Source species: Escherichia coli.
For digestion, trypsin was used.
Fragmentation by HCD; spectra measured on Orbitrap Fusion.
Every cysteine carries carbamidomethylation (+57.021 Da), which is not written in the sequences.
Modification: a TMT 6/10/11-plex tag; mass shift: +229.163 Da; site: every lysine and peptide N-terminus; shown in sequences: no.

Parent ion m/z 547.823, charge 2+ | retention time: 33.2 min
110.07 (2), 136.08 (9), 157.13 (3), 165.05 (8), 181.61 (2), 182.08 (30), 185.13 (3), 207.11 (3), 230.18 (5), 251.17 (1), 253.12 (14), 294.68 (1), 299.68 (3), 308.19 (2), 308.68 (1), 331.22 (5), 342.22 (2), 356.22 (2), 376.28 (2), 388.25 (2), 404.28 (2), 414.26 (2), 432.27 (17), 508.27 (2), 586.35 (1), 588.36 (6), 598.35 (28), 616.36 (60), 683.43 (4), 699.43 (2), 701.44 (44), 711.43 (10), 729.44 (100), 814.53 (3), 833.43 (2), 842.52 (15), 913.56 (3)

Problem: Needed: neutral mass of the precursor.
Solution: Result 1093.631 Da; calc: (m/z − 1.00728) × 2.

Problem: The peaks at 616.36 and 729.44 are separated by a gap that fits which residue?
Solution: The peaks are 113.08 apart, matching leucine or isoleucine (L/I) with residue mass 113.08.

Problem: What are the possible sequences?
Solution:
#1 TTPSIIAY | 0.99

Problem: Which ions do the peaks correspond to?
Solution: imm. Y = 136.08, internal-IA-CO = 157.13, y1 = 182.08, internal-IA = 185.13, y2 = 253.12, b1 = 331.22, a2 = 404.28, b2-H2O = 414.26, b2 = 432.27, a4 = 588.36, b4-H2O = 598.35, b4 = 616.36, a5 = 701.44, b5-H2O = 711.43, b5 = 729.44, a6 = 814.53, b6 = 842.52, b7 = 913.56